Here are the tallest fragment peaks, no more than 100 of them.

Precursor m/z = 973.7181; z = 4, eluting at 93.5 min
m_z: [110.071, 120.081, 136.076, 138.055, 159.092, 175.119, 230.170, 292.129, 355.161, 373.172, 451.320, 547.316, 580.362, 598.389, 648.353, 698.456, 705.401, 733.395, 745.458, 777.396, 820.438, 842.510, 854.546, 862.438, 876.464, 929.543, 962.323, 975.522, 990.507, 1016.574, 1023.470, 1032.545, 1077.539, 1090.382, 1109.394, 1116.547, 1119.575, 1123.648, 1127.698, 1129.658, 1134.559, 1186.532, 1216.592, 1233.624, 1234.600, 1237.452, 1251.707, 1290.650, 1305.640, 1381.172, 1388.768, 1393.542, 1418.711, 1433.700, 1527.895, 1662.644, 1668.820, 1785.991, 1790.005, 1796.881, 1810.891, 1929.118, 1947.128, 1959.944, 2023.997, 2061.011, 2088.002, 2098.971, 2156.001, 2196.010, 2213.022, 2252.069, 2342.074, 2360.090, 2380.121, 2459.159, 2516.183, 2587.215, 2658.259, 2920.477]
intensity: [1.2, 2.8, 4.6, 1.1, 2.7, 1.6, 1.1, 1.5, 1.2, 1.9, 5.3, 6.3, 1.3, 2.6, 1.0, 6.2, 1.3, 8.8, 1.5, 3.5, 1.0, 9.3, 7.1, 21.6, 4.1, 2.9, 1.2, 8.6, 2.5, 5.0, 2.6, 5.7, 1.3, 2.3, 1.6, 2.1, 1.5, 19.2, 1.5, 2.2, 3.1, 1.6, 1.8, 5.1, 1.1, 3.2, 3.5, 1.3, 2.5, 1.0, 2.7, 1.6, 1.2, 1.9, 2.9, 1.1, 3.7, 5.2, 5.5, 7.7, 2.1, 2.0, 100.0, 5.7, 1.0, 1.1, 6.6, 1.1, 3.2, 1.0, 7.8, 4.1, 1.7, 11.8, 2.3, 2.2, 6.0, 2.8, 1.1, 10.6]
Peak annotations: 862.438 is b6+; 1123.648 is y11+; 2360.090 is y22+; 733.395 is b5+; 975.522 is b7+; 2213.022 is y21+; 854.546 is y8+; 547.316 is b4+; 698.456 is y6+; 2516.183 is y24+; 1032.545 is b8+; 1251.707 is y12+; 2156.001 is y20+; 2587.215 is y25+; 120.081 is Imm-F; 1388.768 is y13+; 159.092 is Imm-W; 1305.640 is b11+; 2459.159 is y23+; 1433.700 is b13+; 373.172 is int(LGSD); 1216.592 is b10-H2O+; 2342.074 is y22-H2O+; 175.119 is y1+; 1119.575 is b9+; 705.401 is a5+; 110.071 is Imm-H; 1234.600 is b10+; 2098.971 is y19+; 2658.259 is y26+; 2196.010 is y21-NH3+
Call: [+304.2071]-GGGAWELGSDAAGVFGGGGC[+57.0215]C[+57.0215]FEHQPGDGVPLSLLR - 99%
Precursor mass error: +0.1 ppm; Matched intensity: 38%; Bonds covered: 20 of 35; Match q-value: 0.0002; Species: Rattus norvegicus; Precursor neutral mass: 3890.843 Da; Residues the ladder does not order: G1-A4, G18-E23, P26-D28, G29-V30, P31-L35

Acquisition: Sample: Rattus norvegicus. The sample: material: hippocampus; time: aged (70 weeks old at start); tmt mix: ethanol gavage and water gavage rats; fraction: 1. The peptides result from digestion with trypsin. Instrument of acquisition: Q Exactive HF.